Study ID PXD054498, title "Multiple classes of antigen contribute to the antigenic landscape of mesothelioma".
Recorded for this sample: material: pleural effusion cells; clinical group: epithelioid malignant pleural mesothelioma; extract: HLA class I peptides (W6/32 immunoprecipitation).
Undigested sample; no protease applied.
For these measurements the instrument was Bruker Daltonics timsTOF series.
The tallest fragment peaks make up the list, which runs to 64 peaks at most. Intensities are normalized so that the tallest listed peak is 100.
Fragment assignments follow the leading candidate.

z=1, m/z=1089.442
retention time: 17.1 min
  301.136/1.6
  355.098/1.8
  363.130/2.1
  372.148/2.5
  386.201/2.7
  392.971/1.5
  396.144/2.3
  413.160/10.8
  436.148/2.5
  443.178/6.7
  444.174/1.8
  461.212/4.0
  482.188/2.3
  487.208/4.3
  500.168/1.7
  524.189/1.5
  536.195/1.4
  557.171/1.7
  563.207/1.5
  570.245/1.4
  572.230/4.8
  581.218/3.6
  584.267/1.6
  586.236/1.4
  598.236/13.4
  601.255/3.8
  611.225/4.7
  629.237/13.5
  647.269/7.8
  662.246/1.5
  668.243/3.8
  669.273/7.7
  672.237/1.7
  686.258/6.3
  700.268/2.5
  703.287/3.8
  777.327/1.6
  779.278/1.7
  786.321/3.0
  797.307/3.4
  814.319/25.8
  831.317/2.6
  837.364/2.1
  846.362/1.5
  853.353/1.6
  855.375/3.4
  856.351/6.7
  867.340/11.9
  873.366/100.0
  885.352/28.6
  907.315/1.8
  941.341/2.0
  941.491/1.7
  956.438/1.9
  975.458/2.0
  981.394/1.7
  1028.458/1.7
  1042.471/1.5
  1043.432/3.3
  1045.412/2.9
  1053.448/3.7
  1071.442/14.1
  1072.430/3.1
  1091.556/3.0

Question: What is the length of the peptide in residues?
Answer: Its length is 10 residues.

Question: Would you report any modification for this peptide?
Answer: No, there is none to report.

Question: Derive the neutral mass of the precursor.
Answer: (m/z − 1.00728) × 1 = 1088.435 Da.

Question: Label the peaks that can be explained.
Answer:
  461.21 y4+
  647.27 y6+ +GE
  873.37 y8+ +PE
  443.18 b4+
  629.24 b6+ +GE
  686.26 b7+ +G
  814.32 b8+ +Q
  885.35 b9+ +A
  856.35 y8-NH3+
  482.19 b5-H2O+
  611.23 b6-H2O+
  668.24 b7-H2O+
  867.34 b9-H2O+
  786.32 a8+
  1071.44 precursor-H2O+
  372.15 int GEGQ
  413.16 int EPEG
  598.24 int PEGEGQ
  444.17 b4+ 13C
  1072.43 precursor-H2O+ 13C

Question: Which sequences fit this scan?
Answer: SEPEGEGQAW
Confidence in the match: firm